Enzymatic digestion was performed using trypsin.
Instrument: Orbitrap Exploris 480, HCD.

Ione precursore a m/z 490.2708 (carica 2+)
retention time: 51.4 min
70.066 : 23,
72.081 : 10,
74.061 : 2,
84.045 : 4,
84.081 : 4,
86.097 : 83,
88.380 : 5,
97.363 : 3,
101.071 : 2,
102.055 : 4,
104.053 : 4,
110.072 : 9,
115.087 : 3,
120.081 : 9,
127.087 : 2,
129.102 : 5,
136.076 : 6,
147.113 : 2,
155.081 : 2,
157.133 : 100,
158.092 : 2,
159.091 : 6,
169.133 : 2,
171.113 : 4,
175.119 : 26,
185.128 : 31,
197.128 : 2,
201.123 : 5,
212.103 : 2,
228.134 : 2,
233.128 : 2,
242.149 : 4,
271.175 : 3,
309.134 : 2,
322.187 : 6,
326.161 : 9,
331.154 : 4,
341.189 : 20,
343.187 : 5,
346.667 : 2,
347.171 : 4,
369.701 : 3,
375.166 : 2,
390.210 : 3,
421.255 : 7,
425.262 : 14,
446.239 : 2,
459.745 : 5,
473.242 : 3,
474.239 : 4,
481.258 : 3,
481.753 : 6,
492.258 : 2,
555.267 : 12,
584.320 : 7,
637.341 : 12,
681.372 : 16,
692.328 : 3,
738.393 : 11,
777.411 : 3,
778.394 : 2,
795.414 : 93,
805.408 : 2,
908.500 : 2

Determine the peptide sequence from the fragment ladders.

Converting the precursor at m/z 490.2708 (2+) to neutral mass gives 978.527 Da.

For the y series, read from the C-terminus and start from water plus a proton (19.018):
y1 175.119: +156.101 = R
y2 322.187: +147.068 = F
y3 421.255: +99.068 = V
y4 584.320: +163.065 = Y
y5 681.372: +97.052 = P
y6 738.393: +57.021 = G
y7 795.414: +57.021 = G
y8 908.500: +113.086 = L/I
The gap from the last y ion to the whole peptide (MH+) is 71.03, which corresponds to A

b-ion series, N-terminus onward, starting at 1.007 (a proton):
b2 185.128: +184.121 = maybe A + L/I; order not shown
b3 242.149: +57.021 = G

The peptide comes out as ALGGPYVFR, calculated mass 978.529 Da. Note that the steps do not separate L from I.

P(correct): 0.99
Fragment matches: 70.066 is imm(P) | 72.081 is imm(V) | 86.097 is imm(L/I) | 120.081 is imm(F) | 127.087 is internal GP-28 | 136.076 is imm(Y) | 155.081 is internal GP | 157.133 is a2 | 158.092 is y1-17 | 171.113 is internal LG | 175.119 is y1 | 185.128 is b2 | 212.103 is internal GGP | 228.134 is internal LGG | 242.149 is b3 | 322.187 is y2 | 341.189 is y5^2 | 369.701 is y6^2 | 375.166 is internal GGPY | 421.255 is y3 | 446.239 is y8-17^2 | 481.753 is precursor-17^2 | 584.320 is y4 | 681.372 is y5 | 738.393 is y6 | 778.394 is y7-17 | 795.414 is y7 | 908.500 is y8